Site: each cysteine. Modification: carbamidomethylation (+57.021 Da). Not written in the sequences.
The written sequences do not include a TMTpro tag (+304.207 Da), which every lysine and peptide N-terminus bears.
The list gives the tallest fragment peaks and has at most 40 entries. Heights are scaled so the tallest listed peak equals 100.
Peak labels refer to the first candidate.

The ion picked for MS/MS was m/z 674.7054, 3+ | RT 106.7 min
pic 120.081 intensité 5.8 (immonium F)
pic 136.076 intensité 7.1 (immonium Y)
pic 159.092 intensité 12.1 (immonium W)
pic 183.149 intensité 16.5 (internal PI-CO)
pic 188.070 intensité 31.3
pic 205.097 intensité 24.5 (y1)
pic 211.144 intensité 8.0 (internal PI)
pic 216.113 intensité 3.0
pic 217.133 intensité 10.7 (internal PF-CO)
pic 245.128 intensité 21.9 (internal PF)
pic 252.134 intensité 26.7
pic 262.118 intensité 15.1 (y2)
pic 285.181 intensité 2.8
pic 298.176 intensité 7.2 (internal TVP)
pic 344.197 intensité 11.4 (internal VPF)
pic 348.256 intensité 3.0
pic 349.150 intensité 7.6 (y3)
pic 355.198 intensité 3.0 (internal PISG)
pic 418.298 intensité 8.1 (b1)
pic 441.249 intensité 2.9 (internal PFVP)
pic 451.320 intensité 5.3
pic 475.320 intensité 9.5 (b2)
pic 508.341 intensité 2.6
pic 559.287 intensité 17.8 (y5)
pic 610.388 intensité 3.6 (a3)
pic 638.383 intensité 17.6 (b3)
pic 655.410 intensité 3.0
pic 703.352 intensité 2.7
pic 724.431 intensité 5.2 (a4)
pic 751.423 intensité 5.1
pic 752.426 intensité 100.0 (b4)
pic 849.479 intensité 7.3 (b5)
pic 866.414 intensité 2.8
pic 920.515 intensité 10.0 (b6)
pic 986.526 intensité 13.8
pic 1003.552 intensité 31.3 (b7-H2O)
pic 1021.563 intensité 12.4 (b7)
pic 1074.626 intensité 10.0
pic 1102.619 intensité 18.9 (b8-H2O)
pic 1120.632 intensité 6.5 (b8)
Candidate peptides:
#1 IGYNPATVPFVPISGW - 99%
Formula: C92[13C]7H145N19[15N]2O24; Error: -0.2 ppm; Explained intensity: 78%; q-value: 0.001; Measured neutral mass: 2021.094 Da

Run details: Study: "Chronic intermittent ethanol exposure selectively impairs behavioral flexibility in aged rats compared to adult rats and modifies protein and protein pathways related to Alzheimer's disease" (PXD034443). Sampled organism(s): Rattus norvegicus. Recorded for this sample: material: hippocampus; time: young adult (8 weeks old at start); tmt mix: ethanol gavage and water gavage rats; fraction: 18. Proteins were cut into peptides with trypsin. Spectrometer: Q Exactive HF.